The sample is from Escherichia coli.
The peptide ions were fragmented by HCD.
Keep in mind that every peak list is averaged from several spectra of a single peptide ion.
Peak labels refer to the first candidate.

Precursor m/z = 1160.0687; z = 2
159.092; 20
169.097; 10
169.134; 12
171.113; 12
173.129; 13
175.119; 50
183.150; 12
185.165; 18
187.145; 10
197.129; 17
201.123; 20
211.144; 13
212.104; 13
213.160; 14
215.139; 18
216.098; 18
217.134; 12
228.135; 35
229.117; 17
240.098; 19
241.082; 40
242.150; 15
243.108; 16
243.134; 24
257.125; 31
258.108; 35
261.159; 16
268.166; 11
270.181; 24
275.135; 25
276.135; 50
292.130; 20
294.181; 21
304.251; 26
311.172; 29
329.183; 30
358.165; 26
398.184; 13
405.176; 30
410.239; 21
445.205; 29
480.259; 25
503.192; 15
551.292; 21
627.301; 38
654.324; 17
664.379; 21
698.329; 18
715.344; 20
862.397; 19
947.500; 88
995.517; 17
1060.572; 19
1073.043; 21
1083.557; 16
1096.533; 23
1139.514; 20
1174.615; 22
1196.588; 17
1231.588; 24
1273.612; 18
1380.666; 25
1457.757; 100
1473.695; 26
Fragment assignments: 294.181 y2 +FK | 480.259 y3 +W | 551.292 y4 +A | 664.379 y5 +L | 947.500 y8 +PAD | 1060.572 y9 +L | 1174.615 y10 +N | 1457.757 y12 +PW | 213.160 b2 +VI | 270.181 b3 +G | 715.344 b7 | 185.165 a2 | 398.184 int(PWN) | 654.324 int(PADLAW) | 159.092 imm(W)
Possible identities:
1. VIGMENAM[Oxidation]PWNLPADLAWFK [almost certain, 99%]
PTMs: oxidation on M8
Molecular formula: C108H159N25O28S2
Calculated monoisotopic mass: 2318.1228 Da